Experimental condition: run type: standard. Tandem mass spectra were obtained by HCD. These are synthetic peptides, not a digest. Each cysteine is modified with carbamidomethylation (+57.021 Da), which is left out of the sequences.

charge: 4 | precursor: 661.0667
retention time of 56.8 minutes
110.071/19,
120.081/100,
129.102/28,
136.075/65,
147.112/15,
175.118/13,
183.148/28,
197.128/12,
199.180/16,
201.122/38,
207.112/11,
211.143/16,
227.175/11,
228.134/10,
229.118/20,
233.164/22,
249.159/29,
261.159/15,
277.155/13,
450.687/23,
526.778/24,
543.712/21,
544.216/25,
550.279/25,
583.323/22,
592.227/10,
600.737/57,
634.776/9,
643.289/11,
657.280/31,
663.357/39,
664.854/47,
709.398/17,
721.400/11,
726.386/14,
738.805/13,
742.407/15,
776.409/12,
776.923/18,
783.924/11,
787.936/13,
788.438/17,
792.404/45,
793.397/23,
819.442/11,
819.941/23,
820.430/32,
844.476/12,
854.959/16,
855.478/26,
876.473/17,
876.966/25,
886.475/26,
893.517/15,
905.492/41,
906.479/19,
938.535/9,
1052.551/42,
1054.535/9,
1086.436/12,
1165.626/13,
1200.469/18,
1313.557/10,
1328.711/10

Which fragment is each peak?
147.112 -> y1+; 550.279 -> y4+; 663.357 -> y5+; 792.404 -> y6+; 905.492 -> y7+; 1052.551 -> y8+; 526.778 -> y8++; 1165.626 -> y9+; 583.323 -> y9++; 1328.711 -> y10+; 664.854 -> y10++; 721.400 -> y11++; 450.687 -> b7++; 1086.436 -> b9+; 543.712 -> b9++; 1200.469 -> b10+; 600.737 -> b10++; 1313.557 -> b11+; 657.280 -> b11++; 738.805 -> b12++; 129.102 -> y1-H2O+; 592.227 -> b10-NH3++; 207.112 -> a2+; 228.134 -> internal NI; 233.164 -> internal IF-CO; 249.159 -> internal IY-CO; 261.159 -> internal IF; 277.155 -> internal IY; 110.071 -> Imm-H; 120.081 -> Imm-F; 136.075 -> Imm-Y; 544.216 -> b9++ M+1

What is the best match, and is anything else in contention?
FSHHFEDADNIYIFLELCSRK (near certain, 99%)

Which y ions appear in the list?
y1, y4, y5, y6, y7, y8, y9, y10 and y11.

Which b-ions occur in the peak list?
b7, b9, b10, b11 and b12.